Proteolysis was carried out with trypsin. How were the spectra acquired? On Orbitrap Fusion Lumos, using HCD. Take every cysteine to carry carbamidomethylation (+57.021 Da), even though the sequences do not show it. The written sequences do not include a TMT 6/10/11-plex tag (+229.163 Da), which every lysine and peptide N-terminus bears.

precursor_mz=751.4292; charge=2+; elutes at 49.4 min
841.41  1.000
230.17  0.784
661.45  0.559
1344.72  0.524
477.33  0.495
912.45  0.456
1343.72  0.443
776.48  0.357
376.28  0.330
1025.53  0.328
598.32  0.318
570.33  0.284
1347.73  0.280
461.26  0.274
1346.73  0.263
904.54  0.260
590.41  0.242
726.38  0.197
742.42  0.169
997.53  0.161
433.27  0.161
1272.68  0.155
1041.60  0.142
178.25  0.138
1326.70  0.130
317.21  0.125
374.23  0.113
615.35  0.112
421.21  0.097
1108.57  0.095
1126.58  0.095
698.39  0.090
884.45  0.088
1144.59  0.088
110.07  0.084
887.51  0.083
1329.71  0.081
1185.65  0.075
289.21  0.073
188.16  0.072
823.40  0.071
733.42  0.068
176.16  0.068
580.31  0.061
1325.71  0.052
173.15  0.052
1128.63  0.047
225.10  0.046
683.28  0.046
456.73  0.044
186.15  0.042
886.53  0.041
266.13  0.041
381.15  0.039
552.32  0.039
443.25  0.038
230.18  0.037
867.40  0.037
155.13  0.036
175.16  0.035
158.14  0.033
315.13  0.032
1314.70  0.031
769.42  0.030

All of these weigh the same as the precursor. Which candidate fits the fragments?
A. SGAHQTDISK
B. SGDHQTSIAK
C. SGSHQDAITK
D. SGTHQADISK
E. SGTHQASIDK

SGSHQDAITK (C). Matched fragment ions of the b and y series: 6 for A, 6 for B, 20 for C, 6 for D and 6 for E.

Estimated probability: 0.99
Assigned peaks:
imm(H)	110.07
internal SH	225.10
intact tag	230.17
internal HQ	266.13
a1	289.21
internal QDA	315.13
b1	317.21
b2	374.23
y1	376.28
internal HQD	381.15
b6²⁺	421.21
a3	433.27
b3-H2O	443.25
b7²⁺	456.73
b3	461.26
y2	477.33
a4	570.33
b4-H2O	580.31
y3	590.41
b4	598.32
y4	661.45
a5	698.39
b5	726.38
prec-H2O²⁺	742.42
y5	776.48
b6-H2O	823.40
b6	841.41
a7	884.45
y6-H2O	886.53
y6-NH3	887.51
y6	904.54
b7	912.45
a8	997.53
b8	1025.53
y7	1041.60
b9-H2O	1108.57
b9	1126.58
y8	1128.63
y9	1185.65